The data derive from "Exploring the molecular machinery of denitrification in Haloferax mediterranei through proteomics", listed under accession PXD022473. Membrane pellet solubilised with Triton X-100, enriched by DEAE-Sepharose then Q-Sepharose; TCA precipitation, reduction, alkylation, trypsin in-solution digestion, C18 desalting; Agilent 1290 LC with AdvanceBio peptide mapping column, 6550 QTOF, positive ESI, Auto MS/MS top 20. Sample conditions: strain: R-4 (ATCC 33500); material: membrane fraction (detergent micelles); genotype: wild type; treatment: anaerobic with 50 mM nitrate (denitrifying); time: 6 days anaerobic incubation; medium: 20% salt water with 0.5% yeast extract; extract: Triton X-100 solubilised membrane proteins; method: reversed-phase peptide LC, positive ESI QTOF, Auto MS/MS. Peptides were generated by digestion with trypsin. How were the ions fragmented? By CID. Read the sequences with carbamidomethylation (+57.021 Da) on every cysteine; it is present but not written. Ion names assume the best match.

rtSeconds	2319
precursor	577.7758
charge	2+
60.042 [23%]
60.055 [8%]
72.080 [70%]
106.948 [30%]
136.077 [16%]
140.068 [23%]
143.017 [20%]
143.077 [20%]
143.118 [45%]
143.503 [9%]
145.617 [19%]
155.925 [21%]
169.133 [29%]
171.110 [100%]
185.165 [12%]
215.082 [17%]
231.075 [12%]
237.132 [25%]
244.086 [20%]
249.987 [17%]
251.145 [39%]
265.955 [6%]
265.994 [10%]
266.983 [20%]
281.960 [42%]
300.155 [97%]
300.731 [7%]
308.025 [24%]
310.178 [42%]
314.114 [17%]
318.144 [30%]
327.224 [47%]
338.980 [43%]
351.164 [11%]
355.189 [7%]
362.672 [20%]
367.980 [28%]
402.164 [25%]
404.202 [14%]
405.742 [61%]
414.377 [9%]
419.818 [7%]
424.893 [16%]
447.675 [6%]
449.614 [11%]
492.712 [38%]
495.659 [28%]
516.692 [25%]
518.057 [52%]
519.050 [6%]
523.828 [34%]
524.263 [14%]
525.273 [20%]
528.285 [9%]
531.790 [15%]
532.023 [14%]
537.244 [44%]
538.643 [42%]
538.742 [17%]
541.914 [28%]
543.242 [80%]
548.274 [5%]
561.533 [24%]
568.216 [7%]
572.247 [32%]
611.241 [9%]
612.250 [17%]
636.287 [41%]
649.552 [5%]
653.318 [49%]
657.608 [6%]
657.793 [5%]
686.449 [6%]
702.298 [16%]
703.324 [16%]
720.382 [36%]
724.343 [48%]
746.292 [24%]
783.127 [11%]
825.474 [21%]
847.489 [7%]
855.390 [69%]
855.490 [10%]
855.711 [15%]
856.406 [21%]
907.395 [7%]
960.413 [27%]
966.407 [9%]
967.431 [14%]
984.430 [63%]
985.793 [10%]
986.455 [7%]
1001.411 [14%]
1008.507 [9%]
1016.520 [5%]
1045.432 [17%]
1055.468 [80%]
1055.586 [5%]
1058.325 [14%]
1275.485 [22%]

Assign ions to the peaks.
310.18 y2, 524.26 y4, 653.32 y5, 724.34 y6, 362.67 y6++, 855.39 y7, 984.43 y8, 492.71 y8++, 1055.47 y9, 171.11 b2, 300.16 b3, 746.29 b7, 636.29 y5-NH3, 966.41 y8-H2O, 143.12 a2, 72.08 Imm-V, 136.08 Imm-Y

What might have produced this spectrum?
VAEMAEDVYK, probability 0.99

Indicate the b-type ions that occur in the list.
b2, b3 and b7.

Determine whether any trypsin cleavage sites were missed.
Missed cleavages: none.

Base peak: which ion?
Identity of m/z 171.110: b2 - the first 2 residues (VA), charge 1+.

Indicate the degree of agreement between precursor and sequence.
Calc. m/z 577.7735, error +3.9 ppm.